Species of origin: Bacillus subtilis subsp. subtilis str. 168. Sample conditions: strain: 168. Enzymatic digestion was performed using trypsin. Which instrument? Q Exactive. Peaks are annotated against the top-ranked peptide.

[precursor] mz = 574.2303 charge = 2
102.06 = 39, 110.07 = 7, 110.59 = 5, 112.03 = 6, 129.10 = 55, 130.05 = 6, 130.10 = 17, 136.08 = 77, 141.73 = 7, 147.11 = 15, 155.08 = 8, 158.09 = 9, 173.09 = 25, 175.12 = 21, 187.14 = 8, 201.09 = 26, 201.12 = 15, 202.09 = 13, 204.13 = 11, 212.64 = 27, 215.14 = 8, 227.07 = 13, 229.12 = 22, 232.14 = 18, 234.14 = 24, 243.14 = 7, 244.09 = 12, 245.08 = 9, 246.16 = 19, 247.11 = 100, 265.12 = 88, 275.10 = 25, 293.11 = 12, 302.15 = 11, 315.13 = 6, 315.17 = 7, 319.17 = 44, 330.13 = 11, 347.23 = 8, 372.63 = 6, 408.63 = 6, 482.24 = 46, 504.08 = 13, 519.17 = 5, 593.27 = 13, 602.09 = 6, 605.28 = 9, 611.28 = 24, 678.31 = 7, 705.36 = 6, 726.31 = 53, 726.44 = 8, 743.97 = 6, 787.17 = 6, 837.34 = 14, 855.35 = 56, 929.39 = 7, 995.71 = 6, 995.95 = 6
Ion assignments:
y1 +R	175.12
y2 +G	232.14
y3 +S	319.17
y4 +Y	482.24
y5 +E	611.28
y6 +D	726.31
y7 +E	855.35
b2 +EY	293.11
y1-NH3	158.09
y3-NH3	302.15
y5-H2O	593.27
y7-H2O	837.34
b2-H2O	275.10
b4-H2O	519.17
a1	102.06
a2	265.12
int. ED-H2O	227.07
int. ED	245.08
Imm-Y	136.08
First choice: EYEDEYSGR
Confidence in the match: high, 99%
Mods: none
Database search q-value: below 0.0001
Protein: ATP-dependent helicase/nuclease subunit A (addA, P23478)
Position in protein: 1024-1032
Organism: Bacillus subtilis
Observed mass: 1146.446 Da